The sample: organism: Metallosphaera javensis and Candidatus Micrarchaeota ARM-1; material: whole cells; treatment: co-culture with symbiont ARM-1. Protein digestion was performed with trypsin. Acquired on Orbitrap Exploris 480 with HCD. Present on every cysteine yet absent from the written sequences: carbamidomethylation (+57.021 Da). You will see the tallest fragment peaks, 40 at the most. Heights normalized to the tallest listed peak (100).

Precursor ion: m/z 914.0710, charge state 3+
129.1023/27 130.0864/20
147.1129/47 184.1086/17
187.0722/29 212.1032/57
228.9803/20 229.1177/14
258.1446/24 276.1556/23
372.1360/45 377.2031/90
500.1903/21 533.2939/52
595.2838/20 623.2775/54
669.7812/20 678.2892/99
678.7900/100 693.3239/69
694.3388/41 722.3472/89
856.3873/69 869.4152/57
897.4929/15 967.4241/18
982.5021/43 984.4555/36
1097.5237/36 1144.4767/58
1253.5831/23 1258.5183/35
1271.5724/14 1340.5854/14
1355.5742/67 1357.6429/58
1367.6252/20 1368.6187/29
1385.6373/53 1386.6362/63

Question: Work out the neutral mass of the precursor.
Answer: Applying (m/z − 1.00728) × 3 yields 2739.191 Da.

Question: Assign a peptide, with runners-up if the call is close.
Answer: GEVEAHVFIDSSNPNCQYCGVTEK, 99%

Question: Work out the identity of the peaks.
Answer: 147.1129 -> y1 | 276.1556 -> y2 | 377.2031 -> y3 | 533.2939 -> y5 | 693.3239 -> y6 | 856.3873 -> y7 | 1144.4767 -> y9 | 1258.5183 -> y10 | 1355.5742 -> y11 | 678.2892 -> y11 2+ | 187.0722 -> b2 | 623.2775 -> b6 | 722.3472 -> b7 | 869.4152 -> b8 | 982.5021 -> b9 | 1097.5237 -> b10 | 1385.6373 -> b13 | 129.1023 -> y1-H2O | 130.0864 -> y1-NH3 | 967.4241 -> y8-NH3 | 669.7812 -> y11-NH3 2+ | 1253.5831 -> b12-H2O | 1367.6252 -> b13-H2O | 1368.6187 -> b13-NH3 | 258.1446 -> a3 | 595.2838 -> a6 | 1357.6429 -> a13 | 184.1086 -> internal NP-CO | 212.1032 -> internal NP | 229.1177 -> internal EV | 372.1360 -> internal PNC | 500.1903 -> internal PNCQ | 678.7900 -> y11 2+ 13C | 1386.6362 -> b13 13C

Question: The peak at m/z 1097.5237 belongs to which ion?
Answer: Ion: b10. m/z: 1097.5237. Corresponds to the first 10 residues (GEVEAHVFID), charge 1+.

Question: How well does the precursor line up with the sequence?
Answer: m/z (calc) = 914.0708; error = +0.3 ppm.

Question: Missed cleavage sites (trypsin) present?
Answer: Missed sites: 0.